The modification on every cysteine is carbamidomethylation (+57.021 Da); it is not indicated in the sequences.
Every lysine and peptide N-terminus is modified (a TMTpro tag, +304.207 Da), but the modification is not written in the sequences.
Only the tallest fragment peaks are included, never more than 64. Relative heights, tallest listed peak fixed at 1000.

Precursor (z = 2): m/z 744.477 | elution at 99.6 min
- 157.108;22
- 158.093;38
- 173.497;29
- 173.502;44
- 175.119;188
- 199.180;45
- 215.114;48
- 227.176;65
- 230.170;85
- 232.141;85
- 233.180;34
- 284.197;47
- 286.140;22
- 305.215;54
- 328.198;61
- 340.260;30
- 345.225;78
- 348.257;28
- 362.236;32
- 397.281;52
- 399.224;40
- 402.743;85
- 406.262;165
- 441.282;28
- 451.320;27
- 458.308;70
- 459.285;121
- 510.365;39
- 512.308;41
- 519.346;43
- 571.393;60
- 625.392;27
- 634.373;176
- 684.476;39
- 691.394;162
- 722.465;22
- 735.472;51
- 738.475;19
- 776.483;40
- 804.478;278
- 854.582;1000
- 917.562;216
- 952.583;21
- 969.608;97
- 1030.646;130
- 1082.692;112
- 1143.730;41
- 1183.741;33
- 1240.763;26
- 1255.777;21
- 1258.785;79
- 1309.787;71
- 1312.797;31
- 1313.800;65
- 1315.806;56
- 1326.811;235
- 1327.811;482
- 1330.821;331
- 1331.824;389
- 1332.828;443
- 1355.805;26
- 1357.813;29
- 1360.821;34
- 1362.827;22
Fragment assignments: y1 +R 175.119, y2 +G 232.141, y3 +I 345.225, y4 +L 458.308, y5 +L 571.393, y6 +L 684.476, y8 +GI 854.582, y9 +D 969.608, y10 +I 1082.692, b1 +T 406.262, b2 +I 519.346, b3 +D 634.373, b4 +G 691.394, b5 +I 804.478, b6 +L 917.562, b7 +L 1030.646, b8 +L 1143.730, y1-H2O 157.108, y1-NH3 158.093, y2-NH3 215.114, y3-NH3 328.198, y4-NH3 441.282, y9-NH3 952.583, a5 776.483, p-H2O^2 735.472, IL-CO internal 199.180, IL internal 227.176, GIL internal 284.197, IDG internal 286.140, ILL internal 340.260, GILL internal 397.281, IDGI internal 399.224, whole tag 305.215
Peptide: TIDGILLLIGR - 99%
Calculated mass: 1486.9408 Da | Share of listed intensity explained: 55% | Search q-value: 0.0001 | From protein: Cullin-4A (Cul4a, B2RYJ3) | Measured neutral mass: 1486.939 Da | Stretches of unproven order: none

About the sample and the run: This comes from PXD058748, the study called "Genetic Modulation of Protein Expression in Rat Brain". Taxonomy: Rattus norvegicus. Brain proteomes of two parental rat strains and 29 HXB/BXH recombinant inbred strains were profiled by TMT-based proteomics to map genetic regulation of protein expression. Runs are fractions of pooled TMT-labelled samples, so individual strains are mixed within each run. Conditions of this sample: material: whole brain. Digestion was done with trypsin. Run on Orbitrap Fusion, fragmented with HCD.